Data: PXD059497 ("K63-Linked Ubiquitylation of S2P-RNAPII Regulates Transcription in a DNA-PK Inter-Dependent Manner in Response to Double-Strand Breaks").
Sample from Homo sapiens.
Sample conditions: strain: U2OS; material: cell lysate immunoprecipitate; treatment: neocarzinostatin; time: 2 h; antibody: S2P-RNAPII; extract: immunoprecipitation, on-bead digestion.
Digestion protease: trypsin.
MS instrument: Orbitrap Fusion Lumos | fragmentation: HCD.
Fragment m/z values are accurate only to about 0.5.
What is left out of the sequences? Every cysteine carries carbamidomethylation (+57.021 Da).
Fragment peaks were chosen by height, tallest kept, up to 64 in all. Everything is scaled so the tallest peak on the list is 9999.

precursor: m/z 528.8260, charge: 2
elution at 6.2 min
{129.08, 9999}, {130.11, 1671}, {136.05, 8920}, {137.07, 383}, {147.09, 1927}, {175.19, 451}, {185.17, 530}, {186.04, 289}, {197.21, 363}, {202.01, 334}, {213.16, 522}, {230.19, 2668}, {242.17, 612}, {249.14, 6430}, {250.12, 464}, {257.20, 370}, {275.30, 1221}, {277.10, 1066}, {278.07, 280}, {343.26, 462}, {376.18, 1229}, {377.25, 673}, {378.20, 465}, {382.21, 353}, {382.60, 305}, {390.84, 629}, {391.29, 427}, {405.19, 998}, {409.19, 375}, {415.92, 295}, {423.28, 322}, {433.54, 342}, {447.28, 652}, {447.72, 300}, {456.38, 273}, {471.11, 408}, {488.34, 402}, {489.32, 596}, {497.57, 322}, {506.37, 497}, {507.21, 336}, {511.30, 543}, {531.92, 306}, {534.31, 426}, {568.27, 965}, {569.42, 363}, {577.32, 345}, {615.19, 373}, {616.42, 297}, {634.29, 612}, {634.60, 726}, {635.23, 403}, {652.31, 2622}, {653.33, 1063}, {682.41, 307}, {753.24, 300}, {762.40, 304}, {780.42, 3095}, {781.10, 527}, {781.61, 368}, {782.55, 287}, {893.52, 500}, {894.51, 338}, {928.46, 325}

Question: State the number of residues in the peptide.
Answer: Its length is 8 residues.

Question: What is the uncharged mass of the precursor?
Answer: The m/z less the proton mass (1.00728), all multiplied by 2, is 1055.637 Da.

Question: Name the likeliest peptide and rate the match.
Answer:
* YLKYLTKK (confidence 0.99)

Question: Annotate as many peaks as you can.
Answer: 129.08 [y1-H2O] | 147.09 [y1] | 249.14 [a2] | 257.20 [y2-H2O] | 275.30 [y2] | 277.10 [b2] | 376.18 [y3] | 405.19 [b3] | 489.32 [y4] | 568.27 [b4] | 569.42 [b4 isotope] | 634.29 [y5-H2O] | 652.31 [y5] | 653.33 [y5 isotope] | 762.40 [y6-H2O] | 780.42 [y6]

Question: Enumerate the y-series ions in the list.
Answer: y1, y2, y3, y4, y5 and y6.